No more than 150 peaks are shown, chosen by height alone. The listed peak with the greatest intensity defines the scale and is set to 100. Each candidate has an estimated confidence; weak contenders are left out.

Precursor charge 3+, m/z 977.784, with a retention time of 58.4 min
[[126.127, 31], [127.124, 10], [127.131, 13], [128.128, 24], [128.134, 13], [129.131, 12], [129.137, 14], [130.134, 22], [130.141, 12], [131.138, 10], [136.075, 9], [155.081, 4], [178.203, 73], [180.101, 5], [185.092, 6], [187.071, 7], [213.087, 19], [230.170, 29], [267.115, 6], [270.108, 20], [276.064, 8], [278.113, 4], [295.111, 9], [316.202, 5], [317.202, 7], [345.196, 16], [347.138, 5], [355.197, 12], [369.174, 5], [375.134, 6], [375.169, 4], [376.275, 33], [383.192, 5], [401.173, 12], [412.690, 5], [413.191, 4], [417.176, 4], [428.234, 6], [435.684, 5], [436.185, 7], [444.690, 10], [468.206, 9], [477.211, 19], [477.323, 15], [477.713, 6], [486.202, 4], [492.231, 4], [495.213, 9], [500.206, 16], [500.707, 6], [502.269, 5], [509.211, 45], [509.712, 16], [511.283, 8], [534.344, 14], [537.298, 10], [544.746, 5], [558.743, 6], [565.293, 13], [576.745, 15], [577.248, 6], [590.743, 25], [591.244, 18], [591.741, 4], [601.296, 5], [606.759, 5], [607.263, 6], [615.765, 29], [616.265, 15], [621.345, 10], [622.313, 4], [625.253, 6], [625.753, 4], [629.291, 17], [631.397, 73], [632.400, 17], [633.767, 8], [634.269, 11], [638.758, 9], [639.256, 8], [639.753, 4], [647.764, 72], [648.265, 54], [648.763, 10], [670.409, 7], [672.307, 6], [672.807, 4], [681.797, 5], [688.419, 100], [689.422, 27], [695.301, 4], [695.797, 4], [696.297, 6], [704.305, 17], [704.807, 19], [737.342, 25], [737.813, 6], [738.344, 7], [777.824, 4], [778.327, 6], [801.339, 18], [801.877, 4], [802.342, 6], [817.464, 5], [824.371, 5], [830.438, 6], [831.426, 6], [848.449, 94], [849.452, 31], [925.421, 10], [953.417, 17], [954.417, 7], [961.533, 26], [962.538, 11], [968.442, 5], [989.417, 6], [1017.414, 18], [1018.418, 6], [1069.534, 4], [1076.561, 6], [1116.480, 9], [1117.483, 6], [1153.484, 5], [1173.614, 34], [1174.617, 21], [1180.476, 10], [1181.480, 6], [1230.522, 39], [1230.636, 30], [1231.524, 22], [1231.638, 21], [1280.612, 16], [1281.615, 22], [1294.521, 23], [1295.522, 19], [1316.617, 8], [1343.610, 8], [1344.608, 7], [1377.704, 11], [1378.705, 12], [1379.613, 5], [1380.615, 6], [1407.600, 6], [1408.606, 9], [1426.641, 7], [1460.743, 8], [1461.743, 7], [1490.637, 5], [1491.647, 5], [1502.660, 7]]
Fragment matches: 376.275 y1, 477.323 y2, 534.344 y3, 631.397 y4, 316.202 y4(2+), 688.419 y5, 848.449 y6, 961.533 y7, 1076.561 y8, 1173.614 y9, 1230.636 y10, 1377.704 y11, 345.196 b1, 492.231 b2, 629.291 b3, 801.339 b5, 401.173 b5(2+), 444.690 b6(2+), 1017.414 b7, 509.211 b7(2+), 1180.476 b8, 590.743 b8(2+), 1294.521 b9, 647.764 b9(2+), 1407.600 b10, 704.305 b10(2+), 777.824 b11(2+), 670.409 y5-18, 830.438 y6-18, 831.426 y6-17, 1460.743 y12-64, 428.234 b2-64, 565.293 b3-64, 622.313 b4-64, 737.342 b5-64, 824.371 b6-64, 435.684 b6-18(2+), 953.417 b7-64, 500.206 b7-18(2+), 1116.480 b8-64, 1230.522 b9-64, 638.758 b9-18(2+), 1343.610 b10-64, 695.301 b10-18(2+), 695.797 b10-17(2+), 1490.637 b11-64, 317.202 a1, 601.296 a3, 989.417 a7, 1379.613 a10, 155.081 int. GP, 185.092 int. PD-28, 213.087 int. PD, 267.115 int. M[+15.9949]F-28, 270.108 int. GPD, 278.113 int. YN, 295.111 int. M[+15.9949]F, 375.169 int. NIM[+15.9949], 383.192 int. GPDI, 417.176 int. FGPD, 486.202 int. PDIC[+57.0215], 136.075 imm. Y, 230.170 whole tag, 126.127 tag reporter, 127.124 tag reporter, 127.131 tag reporter, 128.128 tag reporter, 128.134 tag reporter, 129.131 tag reporter, 129.137 tag reporter, 130.134 tag reporter, 130.141 tag reporter, 131.138 tag reporter, 500.707 b7-18(2+) 13C, 509.712 b7(2+) 13C, 591.244 b8(2+) 13C, 591.741 b8(2+) 13C2, 632.400 y4 13C, 639.256 b9-18(2+) 13C, 639.753 b9-18(2+) 13C2, 648.265 b9(2+) 13C, 648.763 b9(2+) 13C2, 689.422 y5 13C, 696.297 b10-17(2+) 13C, 704.807 b10(2+) 13C, 738.344 b5-64 13C, 778.327 b11(2+) 13C, 802.342 b5 13C, 849.452 y6 13C, 954.417 b7-64 13C, 962.538 y7 13C, 1018.418 b7 13C, 1117.483 b8-64 13C, 1174.617 y9 13C, 1181.480 b8 13C, 1231.524 b9-64 13C, 1231.638 y10 13C, 1295.522 b9 13C, 1344.608 b10-64 13C, 1378.705 y11 13C, 1380.615 a10 13C, 1408.606 b10 13C, 1461.743 y12-64 13C, 1491.647 b11-64 13C
Proposed peptide: [+229.1629]-DM[+15.9949]HGDSEYNIM[+15.9949]FGPDIC[+57.0215]GPGTK[+229.1629]
Confidence: 99%
Mods: a TMT 6/10/11-plex tag on the N-terminus, oxidation on M2, oxidation on M11, carbamidomethylation on C17 and a TMT 6/10/11-plex tag on K22
Theoretical neutral mass: 2930.3291 Da
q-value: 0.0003
Protein match: Calreticulin (Calr, P14211)
Protein's organism: Mus musculus
Neutral mass: 2930.330 Da
Order not shown by the fragments: G4-D5

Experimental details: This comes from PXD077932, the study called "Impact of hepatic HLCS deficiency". This sample is of Mus musculus origin. Sample details: run type: fraction series; material: liver; genotype: Hlcs floxed; time: 24 h fasted; tmt mix: eGFP-injected control and iCre-injected Hlcs liver knockout; fraction: 14. Protease used: trypsin. Which instrument and fragmentation? Orbitrap Fusion Lumos and HCD.